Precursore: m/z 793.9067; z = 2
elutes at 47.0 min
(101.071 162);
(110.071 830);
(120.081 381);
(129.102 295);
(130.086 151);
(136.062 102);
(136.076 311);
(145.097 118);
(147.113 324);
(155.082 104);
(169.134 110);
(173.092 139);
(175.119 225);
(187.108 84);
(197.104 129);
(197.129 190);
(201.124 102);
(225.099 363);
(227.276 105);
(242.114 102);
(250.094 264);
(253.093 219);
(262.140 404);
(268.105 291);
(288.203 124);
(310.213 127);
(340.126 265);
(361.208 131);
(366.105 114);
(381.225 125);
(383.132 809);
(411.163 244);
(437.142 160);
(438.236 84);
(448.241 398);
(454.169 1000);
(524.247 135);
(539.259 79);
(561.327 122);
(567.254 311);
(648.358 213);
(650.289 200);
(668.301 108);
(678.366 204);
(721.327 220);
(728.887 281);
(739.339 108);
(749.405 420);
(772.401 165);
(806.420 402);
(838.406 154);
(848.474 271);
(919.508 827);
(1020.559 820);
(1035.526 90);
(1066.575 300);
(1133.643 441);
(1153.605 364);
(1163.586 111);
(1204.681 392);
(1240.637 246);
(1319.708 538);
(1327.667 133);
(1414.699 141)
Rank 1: (+43.01)-SHDALTAVTSLSVDK, high
Mass error: +2.6 ppm
Matched intensity: 68%
Cleavages seen: 14 of 14
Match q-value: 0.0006
What each peak is:
imm. H: 110.071
y1-H2O: 129.102
y1-NH3: 130.086
int. TA-CO: 145.097
y1: 147.113
int. TA-H2O: 155.082
int. TA: 173.092
int. SV: 187.108
int. VT: 201.124
int. HD-CO: 225.099
b2-H2O: 250.094
int. HD: 253.093
y2: 262.140
b2: 268.105
y3: 361.208
b3: 383.132
y4: 448.241
b4: 454.169
a5: 539.259
y5: 561.327
b5: 567.254
y6: 648.358
b6-H2O: 650.289
b6: 668.301
b7-H2O: 721.327
y14++: 728.887
b7: 739.339
y7: 749.405
b8: 838.406
y8: 848.474
y9: 919.508
y10: 1020.559
y11: 1133.643
y12: 1204.681
y13: 1319.708

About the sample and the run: The proteins had been digested by trypsin. Method used for fragmentation: HCD.